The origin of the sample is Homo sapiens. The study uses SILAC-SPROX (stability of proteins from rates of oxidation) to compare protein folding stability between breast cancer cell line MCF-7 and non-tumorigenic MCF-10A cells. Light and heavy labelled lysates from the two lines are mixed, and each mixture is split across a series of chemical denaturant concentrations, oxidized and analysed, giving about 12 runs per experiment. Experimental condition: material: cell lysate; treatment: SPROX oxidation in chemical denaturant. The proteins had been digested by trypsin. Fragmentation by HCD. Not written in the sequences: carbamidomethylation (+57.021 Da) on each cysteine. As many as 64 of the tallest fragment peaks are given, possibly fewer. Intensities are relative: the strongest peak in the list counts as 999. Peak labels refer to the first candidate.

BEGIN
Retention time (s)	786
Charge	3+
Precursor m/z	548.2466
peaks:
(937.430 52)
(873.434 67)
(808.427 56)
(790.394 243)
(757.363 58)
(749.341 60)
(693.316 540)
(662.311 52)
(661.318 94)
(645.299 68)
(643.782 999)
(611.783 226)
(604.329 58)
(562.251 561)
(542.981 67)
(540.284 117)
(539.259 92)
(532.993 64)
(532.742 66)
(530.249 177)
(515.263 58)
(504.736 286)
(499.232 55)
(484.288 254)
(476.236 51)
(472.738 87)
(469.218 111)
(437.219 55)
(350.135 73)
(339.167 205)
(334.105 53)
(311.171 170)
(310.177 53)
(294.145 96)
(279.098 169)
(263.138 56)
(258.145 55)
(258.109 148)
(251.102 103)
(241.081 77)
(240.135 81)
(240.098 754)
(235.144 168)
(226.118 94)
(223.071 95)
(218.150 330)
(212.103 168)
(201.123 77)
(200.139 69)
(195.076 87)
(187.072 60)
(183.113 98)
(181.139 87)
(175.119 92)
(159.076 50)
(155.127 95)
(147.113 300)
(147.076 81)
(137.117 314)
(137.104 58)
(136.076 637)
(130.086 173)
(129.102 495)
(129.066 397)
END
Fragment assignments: {"y1-18": 129.102, "y1-17": 130.086, "imm. Y": 136.076, "y1": 147.113, "int(DA-28)": 159.076, "int(DA)": 187.072, "y2-18": 200.139, "y2-17": 201.123, "y2": 218.150, "int(VY-28)": 235.144, "b2-18": 240.098, "int(EK-18)": 240.135, "b2-17": 241.081, "int(YD-28)": 251.102, "b2": 258.109, "int(EK)": 258.145, "int(VY)": 263.138, "int(YD)": 279.098, "int(DAM(ox))": 334.105, "b3-18": 339.167, "int(YDA)": 350.135, "y8-64^2+": 437.219, "y8^2+": 469.218, "y9-64^2+": 472.738, "y4": 476.236, "y9^2+": 504.736, "y10-64^2+": 530.249, "y10^2+": 562.251, "y5": 604.329, "y11-64^2+": 611.783, "y11^2+": 643.782, "y12-64^2+": 661.318, "y12^2+": 693.316, "y7": 790.394, "y8-64": 873.434, "y8": 937.430}
Call: EQVYDAM(ox)GEKEEAK
Confidence: 99%
Calculated mass: 1641.7192 Da
Error: -0.8 ppm
Explained intensity: 72%
Bond coverage: 10 of 13
Species: Homo sapiens